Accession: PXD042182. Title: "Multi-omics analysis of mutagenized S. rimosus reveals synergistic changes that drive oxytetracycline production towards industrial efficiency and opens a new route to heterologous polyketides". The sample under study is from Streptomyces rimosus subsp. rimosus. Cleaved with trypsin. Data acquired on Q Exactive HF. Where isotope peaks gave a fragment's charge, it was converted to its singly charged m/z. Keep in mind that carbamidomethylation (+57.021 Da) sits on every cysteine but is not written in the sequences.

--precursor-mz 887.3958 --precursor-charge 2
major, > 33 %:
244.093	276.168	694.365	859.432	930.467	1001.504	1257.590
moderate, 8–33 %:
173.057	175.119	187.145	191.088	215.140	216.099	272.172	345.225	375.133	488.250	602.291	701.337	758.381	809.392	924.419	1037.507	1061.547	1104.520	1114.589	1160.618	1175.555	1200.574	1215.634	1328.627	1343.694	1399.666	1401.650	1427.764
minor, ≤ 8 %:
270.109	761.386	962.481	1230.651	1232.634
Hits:
* DGAMAAGYLDDPHDVAR: very high, 99%
Chemical formula: C74H112N22O27S | Mass error: -1.0 ppm | Bond coverage: 12 of 16 | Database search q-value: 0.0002 | Protein's organism: Streptomyces rimosus | Stretches of unproven order: D1-G2, P12-D14, V15-A16
Peak identities:
173.06: b2
175.12: y1
216.10: a3
244.09: b3
345.23: y3
375.13: b4
694.37: y6
809.39: y7
924.42: y8
1037.51: y9
1200.57: y10
1257.59: y11
1328.63: y12
1399.67: y13